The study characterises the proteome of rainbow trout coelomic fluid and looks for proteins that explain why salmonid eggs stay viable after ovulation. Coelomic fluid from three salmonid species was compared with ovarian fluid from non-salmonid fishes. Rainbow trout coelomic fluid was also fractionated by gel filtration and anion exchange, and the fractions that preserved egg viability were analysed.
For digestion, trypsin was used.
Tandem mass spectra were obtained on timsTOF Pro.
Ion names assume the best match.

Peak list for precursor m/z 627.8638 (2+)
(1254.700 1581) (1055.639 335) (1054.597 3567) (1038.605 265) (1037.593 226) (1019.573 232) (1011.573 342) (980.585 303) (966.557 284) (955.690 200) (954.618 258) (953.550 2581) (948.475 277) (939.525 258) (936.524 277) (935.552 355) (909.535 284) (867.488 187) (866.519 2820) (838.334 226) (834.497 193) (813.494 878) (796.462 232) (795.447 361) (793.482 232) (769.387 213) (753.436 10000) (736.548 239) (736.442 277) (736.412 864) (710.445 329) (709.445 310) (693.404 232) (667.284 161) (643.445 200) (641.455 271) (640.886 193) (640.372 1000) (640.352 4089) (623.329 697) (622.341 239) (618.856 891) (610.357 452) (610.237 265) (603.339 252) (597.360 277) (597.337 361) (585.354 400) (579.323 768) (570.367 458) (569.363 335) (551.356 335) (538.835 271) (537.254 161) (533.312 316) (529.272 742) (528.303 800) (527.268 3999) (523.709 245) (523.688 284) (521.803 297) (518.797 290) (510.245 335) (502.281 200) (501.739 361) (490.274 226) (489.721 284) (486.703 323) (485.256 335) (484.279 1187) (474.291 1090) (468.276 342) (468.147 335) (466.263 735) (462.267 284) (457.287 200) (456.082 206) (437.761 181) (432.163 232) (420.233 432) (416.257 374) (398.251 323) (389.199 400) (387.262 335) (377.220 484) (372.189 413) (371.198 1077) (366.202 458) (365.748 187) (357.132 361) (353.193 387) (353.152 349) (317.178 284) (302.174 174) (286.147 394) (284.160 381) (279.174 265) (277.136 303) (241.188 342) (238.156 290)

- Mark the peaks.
  284.160: b(3)-H2O
302.174: b(3)
377.220: y(6)++
389.199: b(4)
468.276: y(8)-H2O++
474.291: a(5)
484.279: b(5)-H2O
502.281: b(5)
510.245: y(4)-NH3
518.797: y(9)-H2O++
527.268: y(4)
597.360: b(6)-H2O
618.856: p-H2O++
622.341: y(5)-H2O
623.329: y(5)-NH3
640.352: y(5)
710.445: b(7)-H2O
736.412: y(6)-NH3
753.436: y(6)
866.519: y(7)
936.524: y(8)-NH3
953.550: y(8)
1054.597: y(9)

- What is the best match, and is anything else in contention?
  SLTSLLLTNHR (confidence 99%)

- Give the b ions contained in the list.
  b3, b4 and b5.